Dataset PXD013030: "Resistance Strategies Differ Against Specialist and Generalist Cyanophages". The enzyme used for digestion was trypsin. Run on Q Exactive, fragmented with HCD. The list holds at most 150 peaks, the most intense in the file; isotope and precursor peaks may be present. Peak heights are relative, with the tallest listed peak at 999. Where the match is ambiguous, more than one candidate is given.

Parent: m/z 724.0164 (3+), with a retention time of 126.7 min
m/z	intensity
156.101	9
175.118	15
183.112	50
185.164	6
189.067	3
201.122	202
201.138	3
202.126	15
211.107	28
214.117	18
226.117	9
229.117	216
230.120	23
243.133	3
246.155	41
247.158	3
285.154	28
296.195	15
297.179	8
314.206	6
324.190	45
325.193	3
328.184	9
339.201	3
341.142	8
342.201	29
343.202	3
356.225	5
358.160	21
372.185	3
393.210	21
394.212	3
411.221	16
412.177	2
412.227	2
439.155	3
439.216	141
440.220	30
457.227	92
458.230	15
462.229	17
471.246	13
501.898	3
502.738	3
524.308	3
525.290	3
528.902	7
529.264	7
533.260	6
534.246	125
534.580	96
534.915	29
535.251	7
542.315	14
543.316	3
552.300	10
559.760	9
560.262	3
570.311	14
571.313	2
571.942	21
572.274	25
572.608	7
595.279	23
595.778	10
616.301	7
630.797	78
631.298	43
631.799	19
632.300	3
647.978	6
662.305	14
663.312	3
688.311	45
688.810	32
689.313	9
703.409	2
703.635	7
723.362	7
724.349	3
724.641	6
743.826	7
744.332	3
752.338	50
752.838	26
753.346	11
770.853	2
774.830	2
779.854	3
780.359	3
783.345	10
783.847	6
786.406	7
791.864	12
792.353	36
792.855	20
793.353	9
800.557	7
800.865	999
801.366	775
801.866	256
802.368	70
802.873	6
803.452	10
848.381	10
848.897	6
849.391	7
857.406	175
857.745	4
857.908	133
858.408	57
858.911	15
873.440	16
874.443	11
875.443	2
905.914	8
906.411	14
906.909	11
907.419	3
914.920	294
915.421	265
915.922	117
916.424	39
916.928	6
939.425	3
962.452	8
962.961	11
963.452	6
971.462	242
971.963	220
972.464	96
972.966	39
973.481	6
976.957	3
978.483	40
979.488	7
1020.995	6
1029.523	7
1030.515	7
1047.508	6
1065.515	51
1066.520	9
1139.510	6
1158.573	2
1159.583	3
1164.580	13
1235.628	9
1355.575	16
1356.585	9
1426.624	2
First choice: EVIDLPQDAANRGEAESEAR, probability 99%
Modified residues: none
Explained intensity: 85%
Backbone bonds with an ion: 15 of 19
Order taken from the database: R12-E14, A15-E16, S17-E18
Peak assignments: 800.865 y15^2; 801.366 y15^2 M+1; 914.920 y17^2; 915.421 y17^2 M+1; 801.866 y15^2 M+2; 971.462 y18^2; 971.963 y18^2 M+1; 229.117 b2; 201.122 a2; 857.406 y16^2; 439.216 b4-H2O; 857.908 y16^2 M+1; 915.922 y17^2 M+2; 972.464 y18^2 M+2; 457.227 b4; 630.797 y12^2; 802.368 y15^2 M+3; 858.408 y16^2 M+2; 752.338 y14^2; 324.190 b3-H2O; 688.311 y13^2; 631.298 y12^2 M+1; 246.155 y2; 916.424 y17^2 M+3; 972.966 y18^2 M+3; 792.353 y15-NH3^2; 688.810 y13^2 M+1; 440.220 b4-H2O M+1; 342.201 b3; 211.107 b2-H2O; 752.838 y14^2 M+1; 230.120 b2 M+1; 595.279 y11^2; 792.855 y15-NH3^2 M+1; 631.799 y12^2 M+2; 462.229 y4; 858.911 y16^2 M+3; 202.126 a2 M+1; 458.230 b4 M+1; 175.118 y1; 570.311 b5; 542.315 a5; 662.305 y6; 906.411 y17-NH3^2; 791.864 y15-H2O^2; 906.909 y17-NH3^2 M+1; 753.346 y14^2 M+2; 962.961 y18-H2O^2 M+1; 552.300 b5-H2O; 595.778 y11^2 M+1; 226.117 internal PQ; 328.184 internal VID; 793.353 y15-NH3^2 M+2; 559.760 y10^2; 689.313 y13^2 M+2; 962.452 y18-H2O^2; 905.914 y17-H2O^2; 341.142 internal PQD; 849.391 y16-NH3^2 M+1; 743.826 y14-NH3^2; 314.206 a3; 848.897 y16-NH3^2; 1020.995 y19^2; 647.978 y18^3; 339.201 internal LPQ; 560.262 y10^2 M+1; 325.193 b3-H2O M+1; 343.202 b3 M+1; 543.316 a5 M+1; 663.312 y6 M+1; 502.738 y9^2; 744.332 y14-NH3^2 M+1; 247.158 y2 M+1; 632.300 y12^2 M+3; 571.313 b5 M+1; 412.177 internal PQDA